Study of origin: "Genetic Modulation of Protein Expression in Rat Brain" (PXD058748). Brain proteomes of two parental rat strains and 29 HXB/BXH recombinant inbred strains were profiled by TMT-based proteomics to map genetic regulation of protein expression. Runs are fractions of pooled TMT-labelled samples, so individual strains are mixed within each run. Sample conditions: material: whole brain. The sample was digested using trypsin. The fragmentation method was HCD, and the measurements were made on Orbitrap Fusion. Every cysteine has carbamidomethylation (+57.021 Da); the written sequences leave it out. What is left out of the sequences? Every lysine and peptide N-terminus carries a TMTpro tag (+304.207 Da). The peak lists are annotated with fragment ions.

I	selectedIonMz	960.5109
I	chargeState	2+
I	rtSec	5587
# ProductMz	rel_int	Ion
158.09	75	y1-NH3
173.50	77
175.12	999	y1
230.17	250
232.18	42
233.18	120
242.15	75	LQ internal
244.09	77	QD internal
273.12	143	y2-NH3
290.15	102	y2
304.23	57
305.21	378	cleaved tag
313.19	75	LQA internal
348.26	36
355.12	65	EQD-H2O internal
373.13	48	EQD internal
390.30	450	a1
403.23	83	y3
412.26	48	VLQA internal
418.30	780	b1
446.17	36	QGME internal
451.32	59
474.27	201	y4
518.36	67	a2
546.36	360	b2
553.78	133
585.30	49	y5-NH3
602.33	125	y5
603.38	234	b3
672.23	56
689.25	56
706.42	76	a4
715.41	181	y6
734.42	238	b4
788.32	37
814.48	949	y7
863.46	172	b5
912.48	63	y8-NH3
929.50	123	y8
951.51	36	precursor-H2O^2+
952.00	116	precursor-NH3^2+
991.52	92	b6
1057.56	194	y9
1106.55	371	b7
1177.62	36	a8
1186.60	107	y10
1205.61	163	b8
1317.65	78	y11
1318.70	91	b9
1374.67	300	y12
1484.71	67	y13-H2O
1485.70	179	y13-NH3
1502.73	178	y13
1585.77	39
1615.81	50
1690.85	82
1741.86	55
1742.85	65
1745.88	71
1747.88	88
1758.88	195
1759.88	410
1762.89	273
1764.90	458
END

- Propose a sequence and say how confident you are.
  LQGMEQDVLQAIDR, probability 0.99

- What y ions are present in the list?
  y1, y2, y3, y4, y5, y6, y7, y8, y9, y10, y11, y12 and y13.

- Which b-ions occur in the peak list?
  b1, b2, b3, b4, b5, b6, b7, b8 and b9.